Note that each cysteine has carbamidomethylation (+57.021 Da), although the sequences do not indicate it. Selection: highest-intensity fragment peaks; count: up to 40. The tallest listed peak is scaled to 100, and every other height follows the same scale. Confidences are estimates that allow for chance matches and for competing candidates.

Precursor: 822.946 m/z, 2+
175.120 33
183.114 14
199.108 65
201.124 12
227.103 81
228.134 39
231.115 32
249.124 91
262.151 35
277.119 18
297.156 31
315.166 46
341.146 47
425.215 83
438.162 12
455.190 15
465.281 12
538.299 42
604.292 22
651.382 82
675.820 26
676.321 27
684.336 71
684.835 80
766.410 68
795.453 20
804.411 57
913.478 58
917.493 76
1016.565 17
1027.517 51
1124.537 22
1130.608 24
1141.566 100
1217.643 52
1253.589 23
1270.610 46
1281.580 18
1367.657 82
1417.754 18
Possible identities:
1. INSLSNVLSLNDVEK, very strong, 99%
Modified residues: none; Theoretical neutral mass: 1643.8730 Da; Intensity explained: 26%; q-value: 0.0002; Order not shown by the fragments: S9-L10, N11-K15
Fragment matches: b2 228.134; b3-H2O 297.156; b3 315.166; y5 604.292; y14²⁺ 766.410; y7 804.411; y8 917.493; y9 1016.565; y10 1130.608; y11 1217.643; y13 1417.754
Likely also present: EFPENNFDLIYSR [z=2] - y1 175.120; y2 262.151; b2 277.119; y3 425.215; y4 538.299; y5 651.382; y7 913.478; y8 1027.517; y9 1141.566; y10 1270.610; y11 1367.657

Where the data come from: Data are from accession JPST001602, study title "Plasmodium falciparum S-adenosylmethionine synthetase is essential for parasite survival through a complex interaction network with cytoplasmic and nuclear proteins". Protease used: trypsin. Fragmented by HCD.